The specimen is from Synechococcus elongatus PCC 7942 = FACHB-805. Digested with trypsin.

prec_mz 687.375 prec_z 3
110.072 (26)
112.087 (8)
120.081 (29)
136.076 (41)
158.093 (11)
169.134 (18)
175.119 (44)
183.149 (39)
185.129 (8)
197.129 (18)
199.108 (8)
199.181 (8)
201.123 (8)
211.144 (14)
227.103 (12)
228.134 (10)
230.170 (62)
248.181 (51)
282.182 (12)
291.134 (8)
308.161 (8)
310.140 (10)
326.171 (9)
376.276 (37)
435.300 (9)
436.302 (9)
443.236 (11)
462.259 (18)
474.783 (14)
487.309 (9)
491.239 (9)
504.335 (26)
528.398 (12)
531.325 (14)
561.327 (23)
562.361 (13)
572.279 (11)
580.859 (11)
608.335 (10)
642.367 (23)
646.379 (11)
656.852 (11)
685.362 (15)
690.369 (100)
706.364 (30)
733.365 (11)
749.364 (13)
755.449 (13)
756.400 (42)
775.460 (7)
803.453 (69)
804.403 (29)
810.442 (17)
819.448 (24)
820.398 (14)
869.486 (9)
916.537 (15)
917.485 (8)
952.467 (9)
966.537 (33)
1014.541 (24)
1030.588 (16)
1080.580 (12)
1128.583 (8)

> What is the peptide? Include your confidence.
[+229.1629]-MTVELINPIAIEQGM[+15.9949]R
Confidence: fairly confident, 85%
Alternative assignments: [+229.1629]-MTVELINP[+15.9949]IAIEQGMR (doubtful, 10%)

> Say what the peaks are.
| m/z | ion |
|---|---|
| 112.087 | R-NH3 immonium |
| 158.093 | y1-NH3 |
| 175.119 | y1 |
| 230.170 | intact tag |
| 282.182 | int PIA |
| 443.236 | y4-CH4SO |
| 462.259 | b2 |
| 561.327 | b3 |
| 572.279 | y5-CH4SO |
| 685.362 | y6-CH4SO |
| 690.369 | b4 |
| 749.364 | y6 |
| 756.400 | y7-CH4SO |
| 775.460 | a5 |
| 803.453 | b5 |
| 820.398 | y7 |
| 869.486 | y8-CH4SO |
| 916.537 | b6 |
| 966.537 | y9-CH4SO |
| 1030.588 | b7 |
| 1080.580 | y10-CH4SO |

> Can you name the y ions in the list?
y1, y6 and y7.

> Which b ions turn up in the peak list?
b2, b3, b4, b5, b6 and b7.

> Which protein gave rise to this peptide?
Elongation factor Tu (tuf, P33171), residues 374 to 389.